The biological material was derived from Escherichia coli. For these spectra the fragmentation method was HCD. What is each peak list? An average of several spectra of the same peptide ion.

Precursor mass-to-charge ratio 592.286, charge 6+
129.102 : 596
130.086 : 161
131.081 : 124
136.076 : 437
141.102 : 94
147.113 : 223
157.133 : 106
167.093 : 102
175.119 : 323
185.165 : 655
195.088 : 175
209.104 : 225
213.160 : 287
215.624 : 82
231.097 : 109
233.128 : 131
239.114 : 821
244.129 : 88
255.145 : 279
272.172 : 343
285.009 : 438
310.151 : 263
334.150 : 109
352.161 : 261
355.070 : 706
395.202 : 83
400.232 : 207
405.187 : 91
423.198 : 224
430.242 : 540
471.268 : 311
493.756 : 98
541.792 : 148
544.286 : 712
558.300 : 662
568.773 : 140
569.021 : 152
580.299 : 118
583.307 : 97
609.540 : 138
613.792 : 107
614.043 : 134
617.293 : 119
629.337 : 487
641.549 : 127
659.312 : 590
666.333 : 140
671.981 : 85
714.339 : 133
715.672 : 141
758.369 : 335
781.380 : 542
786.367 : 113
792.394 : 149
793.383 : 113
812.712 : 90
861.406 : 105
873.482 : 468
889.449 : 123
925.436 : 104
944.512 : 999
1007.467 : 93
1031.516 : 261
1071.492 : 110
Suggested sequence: VN[Deamidated]HAPANAQEHEAARPSPQHQYQPPYASAQPR
Conf.: high
Theoretical neutral mass: 3547.6730 Da | Taxon: Escherichia coli | Order taken from the database: V1-H3, P5-Q23
Explained peaks: 558.300 y5 | 629.337 y6 | 136.076 imm Y | 272.172 y2 | 175.119 y1 | 471.268 y4 | 255.145 y2-17 | 352.161 b3 | 423.198 b4 | 400.232 y3 | 792.394 y7 | 889.449 y8 | 334.150 b3-18 | 493.756 y9^2 | 405.187 b4-18 | 395.202 a4